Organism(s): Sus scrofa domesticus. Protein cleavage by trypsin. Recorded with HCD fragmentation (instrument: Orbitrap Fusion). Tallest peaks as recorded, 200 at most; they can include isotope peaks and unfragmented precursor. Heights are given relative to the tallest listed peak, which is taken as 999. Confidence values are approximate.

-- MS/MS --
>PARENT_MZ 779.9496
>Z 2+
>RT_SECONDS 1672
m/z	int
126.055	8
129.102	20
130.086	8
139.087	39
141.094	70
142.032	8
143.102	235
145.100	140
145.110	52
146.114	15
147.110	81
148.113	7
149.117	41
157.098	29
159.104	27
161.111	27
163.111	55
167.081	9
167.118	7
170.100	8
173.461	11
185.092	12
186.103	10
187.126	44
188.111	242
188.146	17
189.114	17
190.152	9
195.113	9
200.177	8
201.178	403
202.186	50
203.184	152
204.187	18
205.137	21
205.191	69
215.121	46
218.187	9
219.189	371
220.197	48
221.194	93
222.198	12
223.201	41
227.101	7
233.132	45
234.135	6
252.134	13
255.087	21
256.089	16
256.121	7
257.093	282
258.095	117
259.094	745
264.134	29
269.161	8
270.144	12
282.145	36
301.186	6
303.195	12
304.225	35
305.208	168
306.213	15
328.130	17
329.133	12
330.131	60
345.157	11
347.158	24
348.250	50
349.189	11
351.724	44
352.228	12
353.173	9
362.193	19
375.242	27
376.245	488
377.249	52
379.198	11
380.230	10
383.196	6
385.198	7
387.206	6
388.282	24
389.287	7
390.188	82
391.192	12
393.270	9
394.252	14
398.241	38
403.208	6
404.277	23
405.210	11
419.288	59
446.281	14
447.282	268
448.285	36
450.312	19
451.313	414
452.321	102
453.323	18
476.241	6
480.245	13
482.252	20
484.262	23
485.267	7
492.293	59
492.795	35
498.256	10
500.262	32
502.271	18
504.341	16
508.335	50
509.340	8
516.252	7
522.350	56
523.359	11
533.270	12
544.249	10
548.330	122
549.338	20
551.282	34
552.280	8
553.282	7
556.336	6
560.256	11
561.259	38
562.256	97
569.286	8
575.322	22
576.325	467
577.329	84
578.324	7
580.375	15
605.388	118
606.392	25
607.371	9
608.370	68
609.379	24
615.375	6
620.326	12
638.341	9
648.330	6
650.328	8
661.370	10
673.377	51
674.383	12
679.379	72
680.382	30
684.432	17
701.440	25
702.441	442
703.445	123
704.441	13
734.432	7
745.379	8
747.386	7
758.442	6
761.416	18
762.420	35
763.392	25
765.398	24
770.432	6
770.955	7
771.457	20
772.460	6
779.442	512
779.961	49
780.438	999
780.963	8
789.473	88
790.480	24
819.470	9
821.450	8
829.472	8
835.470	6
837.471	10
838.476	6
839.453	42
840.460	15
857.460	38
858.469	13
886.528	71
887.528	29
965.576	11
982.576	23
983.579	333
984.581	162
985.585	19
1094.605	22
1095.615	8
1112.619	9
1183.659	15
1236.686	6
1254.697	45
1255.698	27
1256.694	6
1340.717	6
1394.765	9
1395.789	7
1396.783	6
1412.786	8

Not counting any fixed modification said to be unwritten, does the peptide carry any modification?
Yes, namely an iTRAQ 8-plex tag on the N-terminus and an iTRAQ 8-plex tag on K10.

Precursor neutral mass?
The calculation (m/z − 1.00728) × 2 returns 1557.885 Da.

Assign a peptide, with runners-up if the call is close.
(+304.21)-AAEPPSPPGK(+304.21)
Reliability: 0.99

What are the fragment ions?
b1	376.245
b3	576.325
y4	702.441
y1	451.313
y7	983.579
b2	447.282
tag ion	305.208
y7 13C	984.581
y4 13C	703.445
a3	548.330
y3	605.388
y1 13C	452.321
y5	789.473
b3 13C	577.329
y6	886.528
y7 2+	492.293
a2	419.288
b1 13C	377.249
b4	673.377
y2	508.335
a1	348.250
b6-H2O	839.453
b6	857.460
internal PPS	282.145
b2 13C	448.285
y7 2+ 13C	492.795
internal PPS-H2O	264.134
y6 13C	887.528
y3 13C	606.392
y5 13C	790.480
y8-H2O	1094.605
a3 13C	549.338
y5-H2O	771.457
y7 13C2	985.585
y1 13C2	453.323
y4-H2O	684.432
b6-H2O 13C	840.460
tag ion 13C	306.213
y9	1183.659
internal PPG	252.134
b6 13C	858.469
internal PPSPPG	533.270
b4 13C	674.383
internal PPSP	379.198
y7-H2O	965.576
y8	1112.619
y8-H2O 13C	1095.615
y2 13C	509.340
a6	829.472
precursor-H2O 2+	770.955
b5	770.432
y5-H2O 13C	772.460

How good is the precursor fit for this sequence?
The error is -8.3 ppm relative to the theoretical m/z of 779.9561.

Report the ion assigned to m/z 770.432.
m/z 770.432, ion b5, the first 5 residues (AAEPP), charge 1+.

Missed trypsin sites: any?
Count: 0.

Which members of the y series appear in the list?
y1, y2, y3, y4, y5, y6, y7, y8 and y9.